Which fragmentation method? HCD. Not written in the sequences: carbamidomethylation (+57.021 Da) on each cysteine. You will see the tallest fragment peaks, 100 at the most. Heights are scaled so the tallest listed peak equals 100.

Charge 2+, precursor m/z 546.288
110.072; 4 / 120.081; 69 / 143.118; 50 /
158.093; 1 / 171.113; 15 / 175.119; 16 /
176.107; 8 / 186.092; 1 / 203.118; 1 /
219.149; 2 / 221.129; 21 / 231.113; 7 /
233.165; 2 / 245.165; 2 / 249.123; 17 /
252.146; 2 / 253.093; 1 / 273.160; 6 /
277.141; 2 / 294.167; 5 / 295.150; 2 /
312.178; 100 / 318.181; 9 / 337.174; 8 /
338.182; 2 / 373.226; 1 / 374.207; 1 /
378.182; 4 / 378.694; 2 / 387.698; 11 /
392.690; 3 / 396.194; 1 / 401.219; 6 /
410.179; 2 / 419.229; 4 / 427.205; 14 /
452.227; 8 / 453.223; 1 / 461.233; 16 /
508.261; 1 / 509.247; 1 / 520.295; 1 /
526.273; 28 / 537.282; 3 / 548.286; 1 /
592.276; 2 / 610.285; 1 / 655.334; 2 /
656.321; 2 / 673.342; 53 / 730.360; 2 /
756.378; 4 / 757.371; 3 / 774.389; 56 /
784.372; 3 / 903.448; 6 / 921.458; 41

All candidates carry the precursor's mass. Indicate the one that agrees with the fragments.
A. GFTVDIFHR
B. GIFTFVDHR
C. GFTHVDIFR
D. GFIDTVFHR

Best fit: B
Match counts for b and y ions: 2 for A, 13 for B, 1 for C and 5 for D.

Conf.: high, 99%
Ions assigned: imm(H) = 110.072, imm(F) = 120.081, a(2) = 143.118, y(1)-NH3 = 158.093, b(2) = 171.113, y(1) = 175.119, int(FT-CO) = 221.129, int(FT-H2O) = 231.113, int(FT) = 249.123, int(DH) = 253.093, y(2)-H2O = 294.167, y(2)-NH3 = 295.150, y(2) = 312.178, b(3) = 318.181, y(5)^2+ = 337.174, int(FTF-H2O) = 378.182, y(6)-H2O^2+ = 378.694, y(6)^2+ = 387.698, int(FTF) = 396.194, b(4)-H2O = 401.219, y(3)-NH3 = 410.179, b(4) = 419.229, y(3) = 427.205, y(7)-H2O^2+ = 452.227, y(7)^2+ = 461.233, y(4)-H2O = 508.261, y(4)-NH3 = 509.247, y(4) = 526.273, precursor-H2O^2+ = 537.282, b(5)-H2O = 548.286, y(5)-H2O = 655.334, y(5)-NH3 = 656.321, y(5) = 673.342, y(6)-H2O = 756.378, y(6) = 774.389, y(7)-H2O = 903.448, y(7) = 921.458